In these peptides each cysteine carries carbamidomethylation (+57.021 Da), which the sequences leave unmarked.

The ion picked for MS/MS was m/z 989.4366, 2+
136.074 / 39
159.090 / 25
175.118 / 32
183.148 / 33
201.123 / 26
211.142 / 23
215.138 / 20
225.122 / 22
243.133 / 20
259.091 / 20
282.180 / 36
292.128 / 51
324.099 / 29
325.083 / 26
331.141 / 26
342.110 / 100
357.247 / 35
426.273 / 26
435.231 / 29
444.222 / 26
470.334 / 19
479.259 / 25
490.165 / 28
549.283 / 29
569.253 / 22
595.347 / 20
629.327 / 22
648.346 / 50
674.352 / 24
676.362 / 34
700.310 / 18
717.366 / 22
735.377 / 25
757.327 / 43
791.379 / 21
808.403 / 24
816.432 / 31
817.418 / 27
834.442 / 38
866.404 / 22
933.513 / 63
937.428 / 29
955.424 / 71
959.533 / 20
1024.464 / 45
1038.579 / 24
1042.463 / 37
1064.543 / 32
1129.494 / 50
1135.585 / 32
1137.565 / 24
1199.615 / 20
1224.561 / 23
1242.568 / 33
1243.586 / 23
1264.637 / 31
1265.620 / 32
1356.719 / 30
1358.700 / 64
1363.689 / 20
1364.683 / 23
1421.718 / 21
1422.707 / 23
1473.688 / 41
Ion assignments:
259.091 → b2
490.165 → y4
700.310 → y6
757.327 → y7
937.428 → y9-H2O
955.424 → y9
1024.464 → y10-H2O
1042.463 → y10
1129.494 → y11
1224.561 → y12-H2O
1242.568 → y12
Proposed sequence: EEFCGLLSSPTGPLSSCH
ID confidence: high, 90%
Modifications: only the fixed ones
Formula: C83H128N22O30S2
Error: -1.1 ppm
Bond coverage: 8 of 17
Protein's organism: Homo sapiens
Observed mass: 1976.859 Da
Peptide ends: one end was not made by the enzyme
Residues whose order the peaks leave open: F3-L6, P10-T11, P13-L14, S15-H18

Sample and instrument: The specimen is from Homo sapiens. Salivary proteins methanol/chloroform precipitated, FASP trypsin digestion, C18 desalting; nanoLC C18 (60 min 6-40% acetonitrile gradient) on Q Exactive Orbitrap, top-10 data-dependent acquisition, positive mode. The sample: material: saliva. The proteins underwent trypsin digestion. Instrument: Q Exactive; fragmentation: HCD.